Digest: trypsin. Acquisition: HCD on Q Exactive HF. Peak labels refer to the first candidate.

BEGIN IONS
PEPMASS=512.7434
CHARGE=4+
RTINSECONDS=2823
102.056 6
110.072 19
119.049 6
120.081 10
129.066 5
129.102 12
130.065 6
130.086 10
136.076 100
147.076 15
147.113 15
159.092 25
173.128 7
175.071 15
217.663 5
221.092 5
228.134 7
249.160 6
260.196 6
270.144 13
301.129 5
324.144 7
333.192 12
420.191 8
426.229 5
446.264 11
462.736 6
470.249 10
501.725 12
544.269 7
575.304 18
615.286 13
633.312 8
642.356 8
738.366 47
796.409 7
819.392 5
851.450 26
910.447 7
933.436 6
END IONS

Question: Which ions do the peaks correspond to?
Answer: y1 +K = 147.113, y2 +W = 333.192, y3 +H = 470.249, y4 +Y = 633.312, y5 +W = 819.392, y6 +N = 933.436, b2 +YG = 221.092, b9^2+ = 501.725, b11^2+ +IN = 615.286, y1-H2O = 129.102, y1-NH3 = 130.086, internal IN = 228.134, internal NW = 301.129, internal HW = 324.144, imm E = 102.056, imm H = 110.072, imm Y = 136.076, imm W = 159.092

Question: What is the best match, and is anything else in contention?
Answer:
1) YGESRHSQGINWYHWK (99%)

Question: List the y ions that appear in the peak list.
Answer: y1, y2, y3, y4, y5 and y6.

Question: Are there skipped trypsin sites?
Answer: 1; cleavage was missed after R5.